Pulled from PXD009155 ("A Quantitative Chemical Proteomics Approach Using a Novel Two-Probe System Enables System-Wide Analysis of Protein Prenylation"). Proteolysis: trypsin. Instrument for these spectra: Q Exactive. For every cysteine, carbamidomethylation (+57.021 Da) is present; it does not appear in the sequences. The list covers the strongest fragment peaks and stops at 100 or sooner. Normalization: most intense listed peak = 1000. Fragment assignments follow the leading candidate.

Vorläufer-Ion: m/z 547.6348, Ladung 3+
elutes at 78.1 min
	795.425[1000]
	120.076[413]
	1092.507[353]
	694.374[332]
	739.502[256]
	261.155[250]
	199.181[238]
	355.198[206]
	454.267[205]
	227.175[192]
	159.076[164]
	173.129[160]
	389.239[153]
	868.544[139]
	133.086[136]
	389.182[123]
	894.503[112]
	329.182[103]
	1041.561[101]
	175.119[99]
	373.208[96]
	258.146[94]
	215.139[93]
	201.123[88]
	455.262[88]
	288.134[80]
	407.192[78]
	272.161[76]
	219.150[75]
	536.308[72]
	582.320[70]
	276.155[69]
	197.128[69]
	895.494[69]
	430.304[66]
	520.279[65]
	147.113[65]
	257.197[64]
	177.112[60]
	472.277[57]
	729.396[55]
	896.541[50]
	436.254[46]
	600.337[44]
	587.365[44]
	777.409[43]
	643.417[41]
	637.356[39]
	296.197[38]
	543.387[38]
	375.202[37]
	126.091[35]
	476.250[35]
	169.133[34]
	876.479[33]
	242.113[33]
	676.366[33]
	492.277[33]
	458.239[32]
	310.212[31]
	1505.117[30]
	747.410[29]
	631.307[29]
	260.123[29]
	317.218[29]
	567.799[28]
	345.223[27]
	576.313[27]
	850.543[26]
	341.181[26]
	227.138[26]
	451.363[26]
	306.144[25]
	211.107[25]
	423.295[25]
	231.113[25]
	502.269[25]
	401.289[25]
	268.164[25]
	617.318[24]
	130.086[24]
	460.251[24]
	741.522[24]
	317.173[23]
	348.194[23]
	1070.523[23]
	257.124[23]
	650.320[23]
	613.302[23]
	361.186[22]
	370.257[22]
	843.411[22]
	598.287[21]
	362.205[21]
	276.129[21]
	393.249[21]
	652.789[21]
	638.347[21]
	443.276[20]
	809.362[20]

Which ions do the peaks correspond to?
795.425 = y7, 694.374 = y6, 355.198 = b4-H2O, 454.267 = b5-H2O, 159.076 = b2, 173.129 = int(TV-CO), 389.239 = y3, 329.182 = int(TVQ), 1041.561 = y9, 373.208 = b4, 258.146 = y2-H2O, 215.139 = int(LT), 201.123 = int(TV), 288.134 = int(GTF-H2O), 407.192 = int(TGTF), 272.161 = b3, 536.308 = y4, 582.320 = b6-H2O, 276.155 = y2, 197.128 = int(LT-H2O), 147.113 = y1, 472.277 = b5, 729.396 = b7-H2O, 600.337 = b6, 777.409 = y7-H2O, 637.356 = y5, 375.202 = int(VQF), 476.250 = int(TVQF), 876.479 = y8-H2O, 242.113 = int(TGT-H2O), 676.366 = y6-H2O, 747.410 = b7, 260.123 = int(TGT), 576.313 = y10-H2O^2, 306.144 = int(GTF), 130.086 = y1-NH3, 348.194 = int(FVT), 362.205 = int(TFI)

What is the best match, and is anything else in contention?
SALTVQFVTGTFIEK
Confidence: 99%

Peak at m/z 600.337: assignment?
Peak m/z 600.337 -> b6: the first 6 residues (SALTVQ), charge 1+.